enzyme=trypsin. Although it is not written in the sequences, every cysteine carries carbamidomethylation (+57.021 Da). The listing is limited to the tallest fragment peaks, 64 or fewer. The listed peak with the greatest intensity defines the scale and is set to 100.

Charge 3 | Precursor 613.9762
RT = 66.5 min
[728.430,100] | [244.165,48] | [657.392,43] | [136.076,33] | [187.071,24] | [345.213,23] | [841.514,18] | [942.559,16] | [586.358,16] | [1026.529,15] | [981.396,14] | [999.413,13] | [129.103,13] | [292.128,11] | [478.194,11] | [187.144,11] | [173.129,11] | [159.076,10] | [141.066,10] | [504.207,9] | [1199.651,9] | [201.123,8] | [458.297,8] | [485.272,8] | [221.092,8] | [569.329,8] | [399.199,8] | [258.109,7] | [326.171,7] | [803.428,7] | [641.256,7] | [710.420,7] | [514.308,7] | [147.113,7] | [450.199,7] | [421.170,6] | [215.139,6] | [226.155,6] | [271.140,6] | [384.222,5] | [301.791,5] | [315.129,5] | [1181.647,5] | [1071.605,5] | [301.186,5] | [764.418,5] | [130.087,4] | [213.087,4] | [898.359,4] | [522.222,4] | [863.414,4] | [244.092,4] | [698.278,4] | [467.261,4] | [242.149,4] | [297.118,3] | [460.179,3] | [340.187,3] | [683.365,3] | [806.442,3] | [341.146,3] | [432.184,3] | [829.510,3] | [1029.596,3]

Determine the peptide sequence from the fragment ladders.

A neutral mass of 1838.907 Da follows from the precursor at m/z 613.9762 with charge 3+.

y ladder as read from the C-terminus, with water plus a proton (19.018) as the base:
y1 147.113: +128.095 = K
y2 244.165: +97.052 = P
y3 345.213: +101.048 = T
y4 458.297: +113.084 = L/I
y5 586.358: +128.061 = Q
y6 657.392: +71.034 = A
y7 728.430: +71.038 = A
y8 841.514: +113.084 = L/I
y9 942.559: +101.045 = T
y10 1071.605: +129.046 = E
Remainder from the last y ion to MH+: 768.31 = an unread stretch

b ladder from the N-terminus, baseline proton = 1.007:
b ion 187.071: +186.064 = a mass that would fit W, or A + D, or E + G
b ion 258.109: +71.038 = A
b ion 315.129: +57.020 = G
b ion 478.194: +163.065 = Y
b ion 641.256: +163.062 = Y
b ion 698.278: +57.022 = G
b ion 898.359: +200.081 = a mass that would fit A + E
b ion 999.413: +101.054 = T

Across the two ladders, b 698.278 to the complement of y 1071.605: 71.04 = A

That gives [186.064 Da]AGYYGAETLAAQLTPK; these steps do not settle the rest. L = Leu or Ile.

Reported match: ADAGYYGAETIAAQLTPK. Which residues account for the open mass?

Gap 186.064 -> AD (186.064)
Peptide mass: 1838.905 Da (calculated).

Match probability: 0.99
Peak identities:
y1-H2O: 129.103
y1-NH3: 130.087
imm(Y): 136.076
y1: 147.113
a2: 159.076
b2: 187.071
int. TI-CO: 187.144
int. TI: 215.139
int. GY: 221.092
y2-H2O: 226.155
int. QL: 242.149
int. DAG: 244.092
y2: 244.165
b3: 258.109
int. AAQ: 271.140
int. AGY: 292.128
b4-H2O: 297.118
b4: 315.129
y3: 345.213
int. IAAQ: 384.222
int. YGAE: 421.170
a5: 450.199
y4: 458.297
b5-H2O: 460.179
b5: 478.194
y5-NH3: 569.329
y5: 586.358
b6: 641.256
y6: 657.392
b7: 698.278
y7-H2O: 710.420
y7: 728.430
y8: 841.514
b9: 898.359
y9: 942.559
b10-H2O: 981.396
b10: 999.413
y10: 1071.605
y12-H2O: 1181.647